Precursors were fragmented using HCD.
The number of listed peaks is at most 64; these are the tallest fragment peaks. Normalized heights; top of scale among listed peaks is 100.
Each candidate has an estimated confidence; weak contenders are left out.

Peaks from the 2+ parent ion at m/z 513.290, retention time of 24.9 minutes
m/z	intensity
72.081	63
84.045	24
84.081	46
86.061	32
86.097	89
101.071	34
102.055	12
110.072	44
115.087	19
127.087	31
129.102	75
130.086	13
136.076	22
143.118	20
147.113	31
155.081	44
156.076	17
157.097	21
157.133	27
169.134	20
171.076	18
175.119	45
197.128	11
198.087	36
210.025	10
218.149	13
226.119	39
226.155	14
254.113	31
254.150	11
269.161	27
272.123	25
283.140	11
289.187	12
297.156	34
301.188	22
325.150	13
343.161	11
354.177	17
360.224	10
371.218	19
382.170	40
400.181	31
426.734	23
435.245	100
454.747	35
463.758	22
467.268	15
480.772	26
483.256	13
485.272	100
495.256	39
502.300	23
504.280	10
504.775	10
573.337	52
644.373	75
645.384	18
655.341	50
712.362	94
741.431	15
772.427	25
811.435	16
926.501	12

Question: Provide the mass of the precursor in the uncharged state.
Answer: 1024.565 Da, i.e. (m/z − 1.00728) × 2.

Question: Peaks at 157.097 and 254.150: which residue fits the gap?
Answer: Delta = 97.053; match: proline (P) (residue mass 97.053).

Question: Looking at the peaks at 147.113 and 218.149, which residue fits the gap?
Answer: Here the gap is 71.036, a match for alanine (A) with its residue mass of 71.037.

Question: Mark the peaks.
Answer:
- 435.245: y10^2+
- 485.272: y6-NH3
- 129.102: a2
- 644.373: y8
- 72.081: V immonium
- 573.337: y7
- 84.081: K-NH3 immonium
- 297.156: int PQA
- 101.071: Q immonium
- 147.113: y1
- 772.427: y9
- 84.045: Q-NH3 immonium
- 502.300: y6
- 426.734: y10-NH3^2+
- 463.758: y11^2+
- 157.097: b2
- 354.177: int GPQA
- 226.155: a3
- 130.086: y1-NH3
- 218.149: y2
- 926.501: y11
- 289.187: y3
- 283.140: int GPQ
- 254.150: b3
- 360.224: y4
- 504.775: precursor-NH3^2+
- 504.280: precursor-H2O^2+

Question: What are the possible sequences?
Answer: VGPQAAAAAAAK
Match probability: 99%
Could also be: -

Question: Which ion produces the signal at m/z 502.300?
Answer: Assignment for m/z 502.300: y6, i.e. the last 6 residues (AAAAAK), charge 1+.

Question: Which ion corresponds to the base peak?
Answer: m/z 435.245 is assigned as y10^2+, that is, the last 10 residues (PQAAAAAAAK), charge 2+.

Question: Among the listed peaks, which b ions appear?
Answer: b2 and b3.

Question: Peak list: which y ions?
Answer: y1, y2, y3, y4, y6, y7, y8, y9, y10 and y11.